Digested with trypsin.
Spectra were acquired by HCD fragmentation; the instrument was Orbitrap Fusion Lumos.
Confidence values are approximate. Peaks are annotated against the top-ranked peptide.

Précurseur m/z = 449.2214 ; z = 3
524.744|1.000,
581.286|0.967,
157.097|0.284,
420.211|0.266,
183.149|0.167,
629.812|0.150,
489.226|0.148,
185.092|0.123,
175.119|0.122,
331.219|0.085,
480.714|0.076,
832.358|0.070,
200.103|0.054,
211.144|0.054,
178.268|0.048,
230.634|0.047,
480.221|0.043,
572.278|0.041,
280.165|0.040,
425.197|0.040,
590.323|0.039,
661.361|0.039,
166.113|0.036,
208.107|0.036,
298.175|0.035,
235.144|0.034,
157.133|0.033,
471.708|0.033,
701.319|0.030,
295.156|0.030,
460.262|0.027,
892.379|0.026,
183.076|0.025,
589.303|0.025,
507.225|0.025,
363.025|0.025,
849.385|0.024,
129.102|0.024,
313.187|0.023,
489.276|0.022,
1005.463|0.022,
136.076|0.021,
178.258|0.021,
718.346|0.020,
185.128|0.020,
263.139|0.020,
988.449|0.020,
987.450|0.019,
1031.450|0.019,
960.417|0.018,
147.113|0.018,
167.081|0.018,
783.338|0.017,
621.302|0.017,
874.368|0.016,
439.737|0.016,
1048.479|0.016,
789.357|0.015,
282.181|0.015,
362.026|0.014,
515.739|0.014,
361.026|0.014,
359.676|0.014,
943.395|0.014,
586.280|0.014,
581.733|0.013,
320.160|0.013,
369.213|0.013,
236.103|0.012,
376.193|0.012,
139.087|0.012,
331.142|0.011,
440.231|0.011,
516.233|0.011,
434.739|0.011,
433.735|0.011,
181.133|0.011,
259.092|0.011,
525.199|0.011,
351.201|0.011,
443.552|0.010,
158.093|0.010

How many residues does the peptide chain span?
It has 11 residues.

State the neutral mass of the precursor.
1344.642 Da, where the mass equals 3 times (m/z − 1.00728).

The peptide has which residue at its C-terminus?
Arginine [R].

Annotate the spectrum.
ion	m/z
a2	157.10
int(LA-CO)	157.13
y1-NH3	158.09
y2 2+	166.11
b2-H2O	167.08
y1	175.12
int(PL-CO)	183.15
b2	185.09
int(LA)	185.13
int(AQ)	200.10
int(PL)	211.14
y3 2+	230.63
int(EE)	259.09
b3-H2O	280.17
int(PLA)	282.18
y4 2+	295.16
b3	298.18
int(LAQ)	313.19
int(AQM)	331.14
y2	331.22
b4-H2O	351.20
y5 2+	359.68
b4	369.21
y10 3+	420.21
y6 2+	425.20
y3	460.26
y7-H2O 2+	480.22
y7-NH3 2+	480.71
y7 2+	489.23
y8-H2O 2+	515.74
y8-NH3 2+	516.23
y8 2+	524.74
y4-NH3	572.28
y9 2+	581.29
y4	589.30
y10-NH3 2+	621.30
y10 2+	629.81
y5-NH3	701.32
y5	718.35
y6-NH3	832.36
y6	849.39
y7-NH3	960.42
y8-NH3	1031.45
y8	1048.48

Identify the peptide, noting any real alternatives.
1. SPLAQMEEERR (very strong, 99%)